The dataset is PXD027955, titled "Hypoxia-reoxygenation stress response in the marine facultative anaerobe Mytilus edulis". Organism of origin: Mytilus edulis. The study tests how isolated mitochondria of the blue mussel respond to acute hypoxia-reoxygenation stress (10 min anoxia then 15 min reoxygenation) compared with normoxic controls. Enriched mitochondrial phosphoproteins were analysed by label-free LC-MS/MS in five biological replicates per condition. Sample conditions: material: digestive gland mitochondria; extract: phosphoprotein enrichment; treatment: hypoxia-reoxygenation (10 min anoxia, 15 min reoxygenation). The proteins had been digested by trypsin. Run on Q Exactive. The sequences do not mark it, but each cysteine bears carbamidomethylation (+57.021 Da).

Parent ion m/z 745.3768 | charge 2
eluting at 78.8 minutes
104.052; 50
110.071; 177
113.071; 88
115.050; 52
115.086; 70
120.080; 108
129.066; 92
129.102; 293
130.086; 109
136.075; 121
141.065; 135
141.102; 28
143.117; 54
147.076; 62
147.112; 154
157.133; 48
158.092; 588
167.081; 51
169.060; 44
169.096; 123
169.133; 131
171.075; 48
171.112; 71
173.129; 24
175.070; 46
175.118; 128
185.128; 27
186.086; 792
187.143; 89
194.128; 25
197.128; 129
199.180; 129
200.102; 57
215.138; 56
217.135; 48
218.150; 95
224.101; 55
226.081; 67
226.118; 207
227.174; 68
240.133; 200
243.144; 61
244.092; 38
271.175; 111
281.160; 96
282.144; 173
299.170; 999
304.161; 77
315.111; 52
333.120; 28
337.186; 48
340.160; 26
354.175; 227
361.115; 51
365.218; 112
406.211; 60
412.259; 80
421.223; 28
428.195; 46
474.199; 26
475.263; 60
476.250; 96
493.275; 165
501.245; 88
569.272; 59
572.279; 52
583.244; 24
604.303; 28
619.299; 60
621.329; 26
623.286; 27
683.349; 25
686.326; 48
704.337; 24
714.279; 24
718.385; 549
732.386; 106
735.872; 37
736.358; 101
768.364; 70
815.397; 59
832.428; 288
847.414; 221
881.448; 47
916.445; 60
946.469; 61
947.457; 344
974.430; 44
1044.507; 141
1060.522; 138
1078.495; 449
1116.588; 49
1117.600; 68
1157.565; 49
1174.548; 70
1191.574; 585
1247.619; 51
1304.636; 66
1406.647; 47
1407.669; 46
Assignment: NAILMDNPQQFAK
How sure: near certain, 99%
Calculated monoisotopic mass: 1488.7395 Da; Precursor error: -0.3 ppm; Share of listed intensity explained: 63%; Bonds covered: 11 of 12; Source protein: V-type proton ATPase subunit H (MEDL_20398, A0A8S3RBV9); Position in protein: 71-83; Observed mass: 1488.739 Da; Residues whose order the peaks leave open: N1-A2
Fragment matches:
* 299.17 = b3
* 186.09 = b2
* 158.09 = a2
* 1191.57 = y10
* 718.39 = y6
* 1078.50 = y9
* 947.46 = y8
* 129.10 = y1-H2O
* 832.43 = y7
* 354.18 = int(PQQ)
* 226.12 = int(PQ)
* 282.14 = b3-NH3
* 493.28 = y4
* 147.11 = y1
* 199.18 = int(IL-CO)
* 365.22 = y3
* 271.18 = a3
* 130.09 = y1-NH3
* 120.08 = imm(F)
* 476.25 = y4-NH3
* 281.16 = b3-H2O
* 218.15 = y2
* 501.25 = int(PQQF)
* 412.26 = b4
* 1174.55 = y10-NH3
* 227.17 = int(IL)
* 475.26 = y4-H2O
* 815.40 = y7-NH3
* 572.28 = int(PQQFA)
* 361.12 = int(MDN)
* 104.05 = imm(M)
* 157.13 = int(AI-CO)
* 169.06 = b2-NH3
* 604.30 = y5-NH3
* 185.13 = int(AI)
* 340.16 = int(NPQ)
* 474.20 = int(LMDN)
* 621.33 = y5